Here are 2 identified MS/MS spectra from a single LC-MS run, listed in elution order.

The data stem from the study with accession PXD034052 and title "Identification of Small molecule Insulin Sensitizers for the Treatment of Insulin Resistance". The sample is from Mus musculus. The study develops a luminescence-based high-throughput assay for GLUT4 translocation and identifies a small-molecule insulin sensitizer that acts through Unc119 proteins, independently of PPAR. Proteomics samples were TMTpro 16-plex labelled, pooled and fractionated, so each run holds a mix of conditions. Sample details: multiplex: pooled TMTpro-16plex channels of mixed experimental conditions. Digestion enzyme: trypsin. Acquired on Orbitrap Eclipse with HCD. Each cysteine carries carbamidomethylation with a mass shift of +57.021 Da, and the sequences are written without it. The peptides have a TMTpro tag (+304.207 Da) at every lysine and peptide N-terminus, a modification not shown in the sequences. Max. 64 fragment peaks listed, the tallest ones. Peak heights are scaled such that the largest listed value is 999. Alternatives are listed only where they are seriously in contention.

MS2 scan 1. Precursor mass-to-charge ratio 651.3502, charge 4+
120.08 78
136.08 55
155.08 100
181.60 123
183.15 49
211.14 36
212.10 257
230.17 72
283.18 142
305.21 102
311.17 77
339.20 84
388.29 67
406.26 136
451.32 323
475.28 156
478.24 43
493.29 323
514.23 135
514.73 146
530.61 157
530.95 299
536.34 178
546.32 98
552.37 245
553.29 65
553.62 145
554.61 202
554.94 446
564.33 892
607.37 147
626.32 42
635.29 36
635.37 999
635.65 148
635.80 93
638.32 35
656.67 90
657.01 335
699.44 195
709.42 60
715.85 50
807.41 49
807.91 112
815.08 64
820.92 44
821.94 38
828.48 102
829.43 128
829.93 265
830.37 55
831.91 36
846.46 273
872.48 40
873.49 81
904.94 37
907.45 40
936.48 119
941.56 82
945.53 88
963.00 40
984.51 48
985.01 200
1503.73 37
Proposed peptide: TSAAPGGVPLQPQDLEFTK, carrying a potassium ion in place of a proton (+37.956 Da) at an undetermined site [90%]
Matched peaks: imm. F = 120.08; internal PG = 155.08; internal PL-CO = 183.15; internal PL = 211.14; internal PGG = 212.10; tag ion = 305.21; internal PGGV = 311.17; internal PLQ = 339.20; b1 = 406.26; y1 = 451.32; b2-H2O = 475.28; b2 = 493.29; a3 = 536.34; b3-H2O = 546.32; y2 = 552.37; b3 = 564.33; a4 = 607.37; b4 = 635.37; y3 = 699.44; y9-NH3^2 = 715.85; y11-NH3^2 = 820.92; y4 = 828.48; y11^2 = 829.43; b7 = 846.46; y5 = 941.56; b8 = 945.53; y15^2 = 984.51

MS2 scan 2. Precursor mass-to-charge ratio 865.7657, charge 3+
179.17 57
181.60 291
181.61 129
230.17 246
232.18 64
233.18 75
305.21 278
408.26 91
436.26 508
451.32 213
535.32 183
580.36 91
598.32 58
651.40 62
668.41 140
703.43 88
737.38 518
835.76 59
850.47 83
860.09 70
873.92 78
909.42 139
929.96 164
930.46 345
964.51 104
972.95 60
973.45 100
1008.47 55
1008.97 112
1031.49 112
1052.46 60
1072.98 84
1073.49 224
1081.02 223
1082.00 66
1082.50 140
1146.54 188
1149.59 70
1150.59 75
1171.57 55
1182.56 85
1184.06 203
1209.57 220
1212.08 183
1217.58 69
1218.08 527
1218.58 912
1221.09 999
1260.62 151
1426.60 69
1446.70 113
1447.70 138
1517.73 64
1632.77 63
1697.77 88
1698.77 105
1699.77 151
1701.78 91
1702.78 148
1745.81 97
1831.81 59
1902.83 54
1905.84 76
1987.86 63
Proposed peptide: MVSDINNAWGCLEQAEK and a sodium ion in place of a proton (+21.982 Da), position not fixed by the fragments [90%]
Matched peaks: tag ion = 305.21; a1 = 408.26; b1 = 436.26; y1 = 451.32; b2 = 535.32; y2 = 580.36; y3 = 651.40; b4 = 737.38; b5 = 850.47; parent-NH3^3 = 860.09; y13^2 = 929.96; y13^2 M+1 = 930.46; b6 = 964.51; b8 = 1149.59; b8 M+1 = 1150.59; y8 = 1260.62; y9 = 1446.70; y9 M+1 = 1447.70; y10 = 1517.73; y12 = 1745.81